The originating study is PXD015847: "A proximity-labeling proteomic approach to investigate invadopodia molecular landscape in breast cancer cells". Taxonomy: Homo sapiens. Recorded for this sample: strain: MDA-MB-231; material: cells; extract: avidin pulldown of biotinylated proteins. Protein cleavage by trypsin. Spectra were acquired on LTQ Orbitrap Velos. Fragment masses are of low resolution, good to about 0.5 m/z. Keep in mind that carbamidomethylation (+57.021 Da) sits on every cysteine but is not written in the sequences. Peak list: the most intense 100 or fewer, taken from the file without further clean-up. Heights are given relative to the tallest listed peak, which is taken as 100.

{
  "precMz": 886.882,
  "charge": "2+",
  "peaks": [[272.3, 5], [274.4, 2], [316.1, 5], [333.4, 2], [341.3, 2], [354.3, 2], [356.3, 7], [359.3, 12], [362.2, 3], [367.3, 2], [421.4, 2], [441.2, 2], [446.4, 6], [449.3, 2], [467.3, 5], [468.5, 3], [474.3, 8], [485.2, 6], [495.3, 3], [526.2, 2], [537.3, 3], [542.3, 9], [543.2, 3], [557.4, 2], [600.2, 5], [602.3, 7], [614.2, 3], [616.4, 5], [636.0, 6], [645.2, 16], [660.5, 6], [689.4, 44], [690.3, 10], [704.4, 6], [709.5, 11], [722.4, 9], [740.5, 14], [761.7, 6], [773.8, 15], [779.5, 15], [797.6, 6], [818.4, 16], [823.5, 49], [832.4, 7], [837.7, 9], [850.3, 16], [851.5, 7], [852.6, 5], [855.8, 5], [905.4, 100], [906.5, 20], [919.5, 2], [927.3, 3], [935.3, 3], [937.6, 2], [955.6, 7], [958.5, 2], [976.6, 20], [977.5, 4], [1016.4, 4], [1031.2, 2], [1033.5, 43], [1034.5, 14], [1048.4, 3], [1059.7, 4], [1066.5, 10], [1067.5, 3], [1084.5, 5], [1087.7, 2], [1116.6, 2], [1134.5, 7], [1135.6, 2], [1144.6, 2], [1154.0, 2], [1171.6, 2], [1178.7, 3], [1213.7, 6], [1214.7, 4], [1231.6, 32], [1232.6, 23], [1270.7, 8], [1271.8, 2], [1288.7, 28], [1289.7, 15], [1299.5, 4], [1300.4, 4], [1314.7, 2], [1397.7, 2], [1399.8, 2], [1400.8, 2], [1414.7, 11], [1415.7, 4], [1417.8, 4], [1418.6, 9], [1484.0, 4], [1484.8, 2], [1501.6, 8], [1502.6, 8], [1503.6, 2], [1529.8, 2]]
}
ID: (+26.02)-EAEEGPTGASESQDSPR
Estimated probability: 80%
Not ruled out: -
Matched peaks: 905.4 y8, 689.4 y6, 1033.5 y10, 1231.6 y12, 1288.7 y13, 1232.6 y12+i, 906.5 y8+i, 976.6 y9, 850.3 b9-H2O, 818.4 y7, 645.2 y13^2, 1289.7 y13+i, 773.8 y15^2, 779.5 b8-H2O, 1034.5 y10+i, 740.5 b7, 359.3 y3, 709.5 y14^2, 1414.7 b14, 690.3 y6+i, 1066.5 b11-H2O, 542.3 b5, 722.4 b7-H2O, 474.3 y4, 1502.6 b15+i, 1501.6 b15, 1270.7 y13-H2O, 1134.5 y11, 356.3 b3, 955.6 b10, 602.3 y5, 1213.7 y12-H2O, 485.2 b4, 616.4 y12^2, 467.3 b4-H2O, 1084.5 b11, 272.3 y2, 1417.8 y14, 1016.4 y10-NH3, 977.5 y9+i, 1415.7 b14+i, 1067.5 b11-H2O+i, 543.2 b5+i, 1271.8 y13-H2O+i, 341.3 y3-H2O, 1135.6 y11+i, 1171.6 b12, 958.5 y9-H2O, 1116.6 y11-H2O, 1397.7 b14-NH3